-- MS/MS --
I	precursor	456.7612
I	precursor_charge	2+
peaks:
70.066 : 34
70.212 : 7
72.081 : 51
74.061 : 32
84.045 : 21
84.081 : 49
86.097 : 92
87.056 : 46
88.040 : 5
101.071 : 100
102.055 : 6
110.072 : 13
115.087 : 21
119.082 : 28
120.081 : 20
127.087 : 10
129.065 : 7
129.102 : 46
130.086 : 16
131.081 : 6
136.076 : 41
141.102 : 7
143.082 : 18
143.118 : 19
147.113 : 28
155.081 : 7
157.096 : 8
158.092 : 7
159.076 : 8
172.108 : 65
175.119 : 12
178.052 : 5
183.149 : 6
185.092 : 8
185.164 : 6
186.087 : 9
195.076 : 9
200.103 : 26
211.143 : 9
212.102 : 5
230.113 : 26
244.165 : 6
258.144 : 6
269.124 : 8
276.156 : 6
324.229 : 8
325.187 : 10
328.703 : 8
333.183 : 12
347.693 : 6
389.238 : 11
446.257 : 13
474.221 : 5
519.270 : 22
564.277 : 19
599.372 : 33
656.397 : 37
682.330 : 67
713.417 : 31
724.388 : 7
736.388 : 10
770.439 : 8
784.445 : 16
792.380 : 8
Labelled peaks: 70.066 is imm P; 84.045 is imm E-H2O; 84.081 is imm K-NH3; 86.097 is imm L/I; 87.056 is imm N; 101.071 is a(1); 102.055 is imm E; 129.065 is b(1); 129.102 is y(1)-H2O; 130.086 is y(1)-NH3; 147.113 is y(1); 172.108 is a(2); 200.103 is b(2); 258.144 is y(2)-H2O; 276.156 is y(2); 324.229 is int. PIL; 325.187 is int. NPI; 389.238 is y(3); 599.372 is y(5); 713.417 is y(6); 784.445 is y(7)
Possible identities:
  (+57.02)-AANPILEK, 0.70
  something else, 0.30
Measured neutral mass: 911.508 Da

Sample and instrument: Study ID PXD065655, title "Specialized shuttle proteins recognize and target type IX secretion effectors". Organism(s): Flavobacterium johnsoniae. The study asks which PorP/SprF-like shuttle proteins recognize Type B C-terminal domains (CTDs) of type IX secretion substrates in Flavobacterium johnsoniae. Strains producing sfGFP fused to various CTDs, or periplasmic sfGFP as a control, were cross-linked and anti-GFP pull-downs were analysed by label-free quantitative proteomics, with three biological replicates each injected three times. Conditions of this sample: strain: CJ1827 (streptomycin-resistant derivative of ATCC 17061); material: cell lysate; medium: Casitone Yeast Extract (CYE); extract: anti-GFP co-immunoprecipitation after DSSO cross-linking. The protease used was trypsin. Data were collected on Q Exactive Plus. The peak lists were processed by MaxQuant, which moves fragments of known charge to their 1+ m/z.